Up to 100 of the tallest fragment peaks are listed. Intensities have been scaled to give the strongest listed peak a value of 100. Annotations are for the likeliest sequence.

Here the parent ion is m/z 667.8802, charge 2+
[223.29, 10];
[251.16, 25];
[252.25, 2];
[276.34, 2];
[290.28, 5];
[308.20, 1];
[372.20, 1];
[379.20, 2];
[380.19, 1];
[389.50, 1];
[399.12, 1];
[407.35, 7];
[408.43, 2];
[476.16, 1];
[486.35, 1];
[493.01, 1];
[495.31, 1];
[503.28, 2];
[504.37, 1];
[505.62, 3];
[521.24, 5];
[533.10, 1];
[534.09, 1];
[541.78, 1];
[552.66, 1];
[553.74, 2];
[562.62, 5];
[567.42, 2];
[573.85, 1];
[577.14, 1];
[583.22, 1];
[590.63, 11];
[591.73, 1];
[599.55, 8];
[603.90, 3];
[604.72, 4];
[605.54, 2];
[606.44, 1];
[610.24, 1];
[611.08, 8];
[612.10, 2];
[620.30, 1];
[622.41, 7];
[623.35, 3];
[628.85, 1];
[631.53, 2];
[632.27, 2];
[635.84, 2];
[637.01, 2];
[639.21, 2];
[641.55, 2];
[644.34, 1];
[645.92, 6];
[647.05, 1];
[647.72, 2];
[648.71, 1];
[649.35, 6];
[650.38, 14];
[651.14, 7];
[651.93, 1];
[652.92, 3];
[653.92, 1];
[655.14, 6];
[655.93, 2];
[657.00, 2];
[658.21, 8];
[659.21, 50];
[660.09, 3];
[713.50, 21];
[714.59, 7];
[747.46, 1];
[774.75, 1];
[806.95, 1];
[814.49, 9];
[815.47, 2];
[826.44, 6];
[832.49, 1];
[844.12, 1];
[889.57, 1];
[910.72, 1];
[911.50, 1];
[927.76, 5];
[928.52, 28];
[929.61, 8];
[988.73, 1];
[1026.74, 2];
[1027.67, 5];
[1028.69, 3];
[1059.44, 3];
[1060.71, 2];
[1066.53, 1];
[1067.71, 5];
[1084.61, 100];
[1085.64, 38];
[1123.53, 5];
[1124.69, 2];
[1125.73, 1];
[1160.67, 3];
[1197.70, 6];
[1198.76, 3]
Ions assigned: {"a2": 223.29, "b2": 251.16, "b3-H2O": 290.28, "a4": 379.20, "b4": 407.35, "b4 isotope": 408.43, "b5": 521.24, "y11-H2O(2+)": 590.63, "b6": 622.41, "b6 isotope": 623.35, "prec-H2O(2+)": 659.21, "y6": 713.50, "y6 isotope": 714.59, "y7": 814.49, "y8": 928.52, "y8 isotope": 929.61, "y9": 1027.67, "y9 isotope": 1028.69, "y10": 1084.61, "y10 isotope": 1085.64, "b11": 1160.67, "y11": 1197.70, "y11 isotope": 1198.76}
Peptide call: HIGVNTPINITR
Estimated confidence: 99%
Chemical formula: C58H99N19O17; Mass error: -0.6 ppm; Explained intensity: 65%; Backbone bonds with an ion: 7 of 11; Neutral mass: 1333.746 Da; Order taken from the database: P7-T11

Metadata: The study's record names Bathymodiolus thermophilus and Bathymodiolus azoricus. Sample details: material: gill tissue. Cleaved with trypsin. Fragments were measured at unit resolution, so match them within 0.5 m/z.